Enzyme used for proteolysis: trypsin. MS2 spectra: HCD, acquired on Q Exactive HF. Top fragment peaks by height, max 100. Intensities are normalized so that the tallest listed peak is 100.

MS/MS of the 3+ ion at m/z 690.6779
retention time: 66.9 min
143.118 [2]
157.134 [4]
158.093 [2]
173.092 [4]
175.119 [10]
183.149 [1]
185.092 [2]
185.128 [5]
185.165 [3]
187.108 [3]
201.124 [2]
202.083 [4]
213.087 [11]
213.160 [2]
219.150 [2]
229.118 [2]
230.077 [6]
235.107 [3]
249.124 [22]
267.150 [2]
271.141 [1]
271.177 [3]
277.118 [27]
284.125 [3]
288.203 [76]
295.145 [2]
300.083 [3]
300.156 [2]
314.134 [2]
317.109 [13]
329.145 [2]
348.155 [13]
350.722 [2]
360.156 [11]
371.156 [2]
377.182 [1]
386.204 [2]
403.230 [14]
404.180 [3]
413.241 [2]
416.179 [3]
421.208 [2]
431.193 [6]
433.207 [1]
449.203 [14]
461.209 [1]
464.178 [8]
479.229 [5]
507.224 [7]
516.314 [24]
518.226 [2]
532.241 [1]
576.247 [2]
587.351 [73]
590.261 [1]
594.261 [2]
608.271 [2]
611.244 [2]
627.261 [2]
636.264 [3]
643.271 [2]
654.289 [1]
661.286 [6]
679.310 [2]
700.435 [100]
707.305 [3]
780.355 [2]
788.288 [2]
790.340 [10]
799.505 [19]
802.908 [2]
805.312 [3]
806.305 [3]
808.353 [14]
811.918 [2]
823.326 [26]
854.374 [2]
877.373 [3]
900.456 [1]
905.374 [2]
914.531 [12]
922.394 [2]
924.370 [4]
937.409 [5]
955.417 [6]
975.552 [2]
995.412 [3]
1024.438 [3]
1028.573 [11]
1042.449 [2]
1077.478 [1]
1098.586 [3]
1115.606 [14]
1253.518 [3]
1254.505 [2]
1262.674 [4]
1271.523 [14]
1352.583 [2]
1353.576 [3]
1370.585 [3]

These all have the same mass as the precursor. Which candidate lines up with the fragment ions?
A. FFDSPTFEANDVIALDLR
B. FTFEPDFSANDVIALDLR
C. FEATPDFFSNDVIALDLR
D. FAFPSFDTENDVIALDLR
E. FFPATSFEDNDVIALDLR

C, which is FEATPDFFSNDVIALDLR.

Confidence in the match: 0.99
Peak annotations: y6+ (700.435) | y2+ (288.203) | y5+ (587.351) | b2+ (277.118) | y4+ (516.314) | a2+ (249.124) | y7+ (799.505) | b4+ (449.203) | y10+ (1115.606) | b11+ (1271.523) | b7+ (808.353) | y3+ (403.230) | SND internal (317.109) | b3+ (348.155) | y8+ (914.531) | PDF internal (360.156) | PD internal (213.087) | y9+ (1028.573) | b7-H2O+ (790.340) | y1+ (175.119) | FSND internal (464.178) | PDFF internal (507.224) | b4-H2O+ (431.193) | b8+ (955.417) | b6+ (661.286) | ND internal (230.077) | IA internal (185.128) | b8-H2O+ (937.409) | SN internal (202.083) | IA-CO internal (157.134) | AT internal (173.092) | y11+ (1262.674) | y2-NH3+ (271.177) | VI-CO internal (185.165) | b11-H2O+ (1253.518) | y10-NH3+ (1098.586) | b12+ (1370.585) | b12-H2O+ 13C (1353.576) | b9-H2O+ (1024.438) | FS internal (235.107) | SNDV internal (416.179) | b11-NH3+ (1254.505) | NDV internal (329.145) | IALD internal (413.241) | LD-CO internal (201.124) | LD internal (229.118) | b6-H2O+ (643.271) | y6++ (350.722) | VI internal (213.160) | b12-H2O+ (1352.583) | y3-NH3+ (386.204) | FF internal (295.145) | a4+ (421.208) | y14-NH3++ (802.908) | ALD internal (300.156) | a7+ (780.355) | y1-NH3+ (158.093) | PD-CO internal (185.092) | b9+ (1042.449) | TPD internal (314.134) | FF-CO internal (267.150)